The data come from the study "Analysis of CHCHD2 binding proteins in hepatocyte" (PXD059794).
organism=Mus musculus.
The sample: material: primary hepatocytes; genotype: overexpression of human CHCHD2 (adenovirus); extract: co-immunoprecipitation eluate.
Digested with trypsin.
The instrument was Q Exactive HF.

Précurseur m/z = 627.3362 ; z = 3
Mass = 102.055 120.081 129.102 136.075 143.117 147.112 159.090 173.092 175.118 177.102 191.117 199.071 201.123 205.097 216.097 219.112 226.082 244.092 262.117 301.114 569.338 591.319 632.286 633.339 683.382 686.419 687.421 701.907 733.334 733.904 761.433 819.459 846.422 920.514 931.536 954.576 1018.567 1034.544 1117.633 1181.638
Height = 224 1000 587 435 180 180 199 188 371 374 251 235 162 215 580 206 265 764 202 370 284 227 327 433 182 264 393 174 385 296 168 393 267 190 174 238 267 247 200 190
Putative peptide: NEGITALYSGLKPTM[Oxidation]IR
ID confidence: 99%
PTMs: oxidation on M15
Monoisotopic mass: 1878.9873 Da
Matched intensity: 48%
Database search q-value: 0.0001
Protein's organism: Mus musculus
Interpreted peaks: 244.092 [b2+]; 216.097 [a2+]; 136.075 [imm Y]; 633.339 [y5+]; 175.118 [y1+]; 301.114 [b3+]; 733.904 [y13++]; 569.338 [y5-CH4SO+]; 1018.567 [y9+]; 226.082 [b2-H2O+]; 954.576 [y9-CH4SO+]; 591.319 [y10++]; 102.055 [imm E]; 1117.633 [y10-CH4SO+]; 1181.638 [y10+]; 683.382 [y12++]; 701.907 [y13-CH4SO++]; 931.536 [y8+]; 761.433 [y6+]
Likely co-fragmented peptide: GFGFITPEDGSK [z=2] - 147.112 [y1+]; 205.097 [b2+]; 262.117 [b3+]; 632.286 [y6+]; 733.334 [y7+]; 846.422 [y8+]